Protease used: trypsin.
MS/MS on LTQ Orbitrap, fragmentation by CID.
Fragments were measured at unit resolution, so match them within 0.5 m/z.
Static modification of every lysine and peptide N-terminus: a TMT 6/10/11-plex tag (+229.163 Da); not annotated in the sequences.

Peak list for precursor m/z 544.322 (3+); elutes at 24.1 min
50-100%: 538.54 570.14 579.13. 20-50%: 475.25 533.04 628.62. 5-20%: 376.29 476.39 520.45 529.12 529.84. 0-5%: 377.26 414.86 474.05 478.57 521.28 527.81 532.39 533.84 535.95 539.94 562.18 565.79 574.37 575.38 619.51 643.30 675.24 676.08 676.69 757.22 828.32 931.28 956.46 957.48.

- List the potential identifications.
  #1 NADLNAQTVVK - 0.99

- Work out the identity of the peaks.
  y1 (376.29) | y2 (475.25) | y3 (574.37) | b6++ (414.86) | b8++ (529.12) | b9++ (579.13) | b10++ (628.62) | p-H2O+++ (538.54) | y1 isotope (377.26) | y3 isotope (575.38)

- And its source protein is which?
  Protein PRRC2C (PRRC2C, Q9Y520), residues 1516 to 1526.

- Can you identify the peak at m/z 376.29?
  m/z: 376.29 | Ion: y1 | Description: the last residue (K), charge 1+

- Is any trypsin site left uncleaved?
  No missed cleavages.